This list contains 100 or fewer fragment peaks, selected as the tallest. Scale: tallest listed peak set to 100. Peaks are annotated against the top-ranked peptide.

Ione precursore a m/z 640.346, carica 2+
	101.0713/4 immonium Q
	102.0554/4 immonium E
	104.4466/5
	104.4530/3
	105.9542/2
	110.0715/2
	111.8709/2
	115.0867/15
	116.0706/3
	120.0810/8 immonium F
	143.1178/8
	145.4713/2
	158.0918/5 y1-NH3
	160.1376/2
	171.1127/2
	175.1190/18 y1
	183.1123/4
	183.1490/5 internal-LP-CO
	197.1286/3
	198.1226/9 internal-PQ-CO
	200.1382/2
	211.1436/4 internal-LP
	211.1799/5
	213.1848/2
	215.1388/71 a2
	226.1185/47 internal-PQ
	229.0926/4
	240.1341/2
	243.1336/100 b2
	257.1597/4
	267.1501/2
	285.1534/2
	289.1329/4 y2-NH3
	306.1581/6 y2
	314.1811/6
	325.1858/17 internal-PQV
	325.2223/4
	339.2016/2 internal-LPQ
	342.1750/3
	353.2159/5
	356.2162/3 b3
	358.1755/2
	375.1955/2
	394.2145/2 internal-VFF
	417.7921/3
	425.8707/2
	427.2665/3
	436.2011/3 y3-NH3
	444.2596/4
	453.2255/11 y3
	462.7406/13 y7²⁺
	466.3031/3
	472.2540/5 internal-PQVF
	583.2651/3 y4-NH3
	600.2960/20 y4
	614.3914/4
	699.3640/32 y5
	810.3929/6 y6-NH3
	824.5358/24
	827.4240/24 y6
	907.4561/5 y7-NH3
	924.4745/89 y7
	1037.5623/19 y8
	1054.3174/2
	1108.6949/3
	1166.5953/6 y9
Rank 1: IELPQVFFMR
Posterior probability: 0.99
Monoisotopic mass: 1278.6795 Da; Explained intensity: 79%; Backbone bonds with an ion: 9 of 9; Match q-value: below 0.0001; Source protein: Ribonucleoside-diphosphate reductase (L490_4198, A0ABR4RHX3); Precursor neutral mass: 1278.677 Da; Order not fixed by the main ion series: none

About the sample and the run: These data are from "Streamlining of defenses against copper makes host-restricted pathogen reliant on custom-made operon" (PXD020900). The sample material stems from Bordetella bronchiseptica. Sample conditions: material: cells; medium: Stainer-Scholte medium. Digest: trypsin. Tandem mass spectra were obtained on Q Exactive.